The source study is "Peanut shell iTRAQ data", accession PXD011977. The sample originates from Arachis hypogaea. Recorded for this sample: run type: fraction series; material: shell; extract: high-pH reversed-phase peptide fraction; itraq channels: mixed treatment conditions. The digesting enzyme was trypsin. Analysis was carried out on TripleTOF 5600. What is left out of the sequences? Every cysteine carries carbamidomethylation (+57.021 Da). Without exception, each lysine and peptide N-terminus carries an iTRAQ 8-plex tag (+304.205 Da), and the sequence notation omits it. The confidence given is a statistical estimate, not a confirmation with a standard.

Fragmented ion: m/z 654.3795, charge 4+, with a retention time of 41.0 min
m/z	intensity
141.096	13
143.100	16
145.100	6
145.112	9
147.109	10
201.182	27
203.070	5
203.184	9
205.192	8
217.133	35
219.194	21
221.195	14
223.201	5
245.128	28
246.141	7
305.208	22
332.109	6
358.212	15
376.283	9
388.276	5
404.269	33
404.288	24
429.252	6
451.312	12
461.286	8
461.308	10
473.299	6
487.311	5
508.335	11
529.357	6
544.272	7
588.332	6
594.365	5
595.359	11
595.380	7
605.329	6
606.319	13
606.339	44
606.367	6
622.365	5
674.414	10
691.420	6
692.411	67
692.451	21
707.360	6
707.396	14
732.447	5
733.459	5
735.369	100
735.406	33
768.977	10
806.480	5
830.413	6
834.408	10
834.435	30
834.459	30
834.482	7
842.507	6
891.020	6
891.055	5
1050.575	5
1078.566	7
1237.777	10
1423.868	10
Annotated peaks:
m/z 451.312: y1 +K
m/z 508.335: y2 +G
m/z 595.380: y3 +S
m/z 1423.868: y8
m/z 768.977: y9++ +L
m/z 842.507: y10++ +F
m/z 891.055: y11++ +P
m/z 594.365: y11+++
m/z 404.288: b1 +V
m/z 606.339: b3 +SD
m/z 735.369: b4 +E
m/z 834.459: b5 +V
m/z 1078.566: b7 +PF
m/z 674.414: y4-H2O
m/z 473.299: b2-H2O
m/z 588.332: b3-H2O
m/z 376.283: a1
m/z 1050.575: a7
m/z 332.109: int(SDE)
m/z 358.212: int(PFL)
m/z 544.272: int(PFLAD)
Assignment: VSDEVPFLADLKPSGK
Probability correct: 0.99
Modifications: only the fixed ones
Theoretical neutral mass: 2613.5146 Da
Explained intensity: 37%
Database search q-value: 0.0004
Stretches of unproven order: S2-D3, A9-P13